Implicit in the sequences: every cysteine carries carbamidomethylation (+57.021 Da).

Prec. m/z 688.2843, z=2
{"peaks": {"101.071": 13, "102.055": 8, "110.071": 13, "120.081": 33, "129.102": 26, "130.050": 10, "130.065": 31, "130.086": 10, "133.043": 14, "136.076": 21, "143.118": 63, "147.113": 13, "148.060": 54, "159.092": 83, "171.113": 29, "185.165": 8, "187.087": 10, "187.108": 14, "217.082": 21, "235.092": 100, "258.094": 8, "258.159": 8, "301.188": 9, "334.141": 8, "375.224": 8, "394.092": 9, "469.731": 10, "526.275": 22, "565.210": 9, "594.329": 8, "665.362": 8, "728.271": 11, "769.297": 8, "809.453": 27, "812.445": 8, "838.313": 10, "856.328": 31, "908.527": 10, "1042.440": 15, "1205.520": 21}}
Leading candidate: SPCYGYQWVSE
Estimated probability: 0.99
PTMs: only the fixed ones
Elemental formula: C62H82N14O20S
Theoretical neutral mass: 1374.5551 Da
Share of listed intensity explained: 50%
Backbone bonds with an ion: 5 of 10
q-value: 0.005
Source protein: Alpha-2-macroglobulin (A2M, P01023)
Location: 429-439
Organism: Homo sapiens
Peptide ends: one end was not made by the enzyme
Annotation: 148.06 = y1, 235.09 = y2, 565.21 = b5, 728.27 = b6, 856.33 = b7, 130.05 = y1-H2O, 217.08 = y2-H2O, 838.31 = b7-H2O, 187.11 = VS internal, 769.30 = PCYGYQ internal, 101.07 = imm. Q, 102.06 = imm. E, 133.04 = imm. C(cam), 136.08 = imm. Y, 159.09 = imm. W

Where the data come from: Taxonomy: Homo sapiens. The sample: material: wound fluid; clinical group: fingertip amputation wound; treatment: silicone finger cap. Enzyme used for proteolysis: trypsin. The measurements were made on Q Exactive HF.